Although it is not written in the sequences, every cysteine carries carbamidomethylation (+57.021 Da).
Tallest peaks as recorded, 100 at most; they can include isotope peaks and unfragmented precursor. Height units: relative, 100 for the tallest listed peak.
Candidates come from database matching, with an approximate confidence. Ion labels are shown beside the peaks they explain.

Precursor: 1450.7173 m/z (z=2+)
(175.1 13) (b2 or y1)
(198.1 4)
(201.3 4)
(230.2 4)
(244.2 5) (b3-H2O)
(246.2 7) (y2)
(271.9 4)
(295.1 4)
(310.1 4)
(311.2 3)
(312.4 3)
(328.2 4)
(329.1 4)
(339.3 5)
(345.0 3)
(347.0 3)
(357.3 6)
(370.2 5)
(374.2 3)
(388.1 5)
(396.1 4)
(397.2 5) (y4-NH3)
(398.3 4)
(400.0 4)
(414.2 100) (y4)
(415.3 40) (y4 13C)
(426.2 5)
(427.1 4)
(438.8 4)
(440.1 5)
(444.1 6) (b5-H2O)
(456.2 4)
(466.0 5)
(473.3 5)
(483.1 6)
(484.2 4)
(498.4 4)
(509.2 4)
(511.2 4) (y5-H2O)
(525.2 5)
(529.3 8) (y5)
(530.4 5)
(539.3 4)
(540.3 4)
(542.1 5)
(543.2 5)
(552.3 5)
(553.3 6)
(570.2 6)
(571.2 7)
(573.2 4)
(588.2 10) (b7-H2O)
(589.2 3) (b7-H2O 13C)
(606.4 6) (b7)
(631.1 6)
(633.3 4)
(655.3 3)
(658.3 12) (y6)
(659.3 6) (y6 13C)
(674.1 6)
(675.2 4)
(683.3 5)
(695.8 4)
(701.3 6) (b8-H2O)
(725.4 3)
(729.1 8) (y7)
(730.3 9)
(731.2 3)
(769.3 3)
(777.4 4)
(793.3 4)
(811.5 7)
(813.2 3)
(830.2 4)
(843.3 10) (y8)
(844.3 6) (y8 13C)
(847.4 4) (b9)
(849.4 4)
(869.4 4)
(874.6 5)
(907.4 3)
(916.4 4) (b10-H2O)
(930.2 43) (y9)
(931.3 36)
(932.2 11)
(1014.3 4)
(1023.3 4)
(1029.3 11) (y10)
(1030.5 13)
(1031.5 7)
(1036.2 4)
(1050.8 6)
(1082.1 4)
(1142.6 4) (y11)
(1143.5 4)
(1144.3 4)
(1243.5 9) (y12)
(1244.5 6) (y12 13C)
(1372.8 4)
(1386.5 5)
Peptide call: SSSLSGSLQSFFTSLQTLVSNAEDPAAR 0.90
Formula: C124H198N34O46; Theoretical neutral mass: 2899.4199 Da; Error: +0.0 ppm; Explained intensity: 47%; Bonds covered: 12 of 27; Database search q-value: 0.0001; Precursor neutral mass: 2899.420 Da; Order not shown by the fragments: S1-S7, L8-Q9, S10-Q16, P25-A26, A27-R28

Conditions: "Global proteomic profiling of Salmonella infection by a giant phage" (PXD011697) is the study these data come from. The sample was taken from Salmonella phage SPN3US. Sample details: material: cells; medium: M9CA medium with glucose. Digested with trypsin. Mass spectrometer used: Orbitrap Fusion Lumos. Low-resolution MS/MS; allow 0.5 m/z on fragment masses.